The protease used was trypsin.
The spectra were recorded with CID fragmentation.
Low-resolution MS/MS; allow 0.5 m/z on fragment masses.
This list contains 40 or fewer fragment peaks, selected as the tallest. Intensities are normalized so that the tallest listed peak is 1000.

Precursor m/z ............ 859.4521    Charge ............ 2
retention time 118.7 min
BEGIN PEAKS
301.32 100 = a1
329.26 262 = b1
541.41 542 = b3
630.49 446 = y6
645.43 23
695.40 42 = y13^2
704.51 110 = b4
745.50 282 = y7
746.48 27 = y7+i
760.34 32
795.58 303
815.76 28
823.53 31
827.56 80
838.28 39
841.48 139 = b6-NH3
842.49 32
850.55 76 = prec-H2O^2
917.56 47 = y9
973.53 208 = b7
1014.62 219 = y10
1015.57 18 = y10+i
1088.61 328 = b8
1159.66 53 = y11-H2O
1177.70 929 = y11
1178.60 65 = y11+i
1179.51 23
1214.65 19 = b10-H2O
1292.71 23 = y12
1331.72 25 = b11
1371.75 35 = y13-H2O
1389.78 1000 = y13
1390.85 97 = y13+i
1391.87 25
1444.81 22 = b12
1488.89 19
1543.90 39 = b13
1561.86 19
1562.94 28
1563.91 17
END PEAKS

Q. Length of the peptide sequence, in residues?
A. It has 14 residues.

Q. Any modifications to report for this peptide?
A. Yes. Modification entry: a TMT 6/10/11-plex tag on the N-terminus.

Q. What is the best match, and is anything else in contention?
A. {"(tmt)-VPDYPGDDGSVLVR": 0.99}